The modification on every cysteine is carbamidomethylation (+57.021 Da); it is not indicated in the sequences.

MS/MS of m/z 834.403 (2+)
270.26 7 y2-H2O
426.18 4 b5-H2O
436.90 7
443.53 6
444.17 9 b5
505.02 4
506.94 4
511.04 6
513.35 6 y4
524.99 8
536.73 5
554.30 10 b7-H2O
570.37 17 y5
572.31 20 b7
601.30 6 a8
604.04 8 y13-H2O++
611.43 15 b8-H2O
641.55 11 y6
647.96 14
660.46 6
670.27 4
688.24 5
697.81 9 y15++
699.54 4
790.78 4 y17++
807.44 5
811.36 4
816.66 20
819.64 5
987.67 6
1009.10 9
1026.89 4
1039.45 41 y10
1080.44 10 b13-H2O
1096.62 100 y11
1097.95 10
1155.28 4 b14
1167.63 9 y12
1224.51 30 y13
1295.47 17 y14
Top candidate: SGEVAGAGPDDAAGPQLR (confidence 99%)
Mods: none
Elemental formula: C68H110N22O27
Calculated monoisotopic mass: 1666.7911 Da
Organism: Oryza sativa
Observed mass: 1666.791 Da
Order not shown by the fragments: G2-E3, P9-A12, P15-R18

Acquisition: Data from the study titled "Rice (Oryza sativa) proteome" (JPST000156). Sample organism: Oryza sativa. Sample details: material: undifferentiated cultured cells; extract: tryptic digest; fraction: SCX fraction 1. Proteolytic enzyme: trypsin. The peptides were measured on LTQ Orbitrap. Low-resolution MS/MS; allow 0.5 m/z on fragment masses.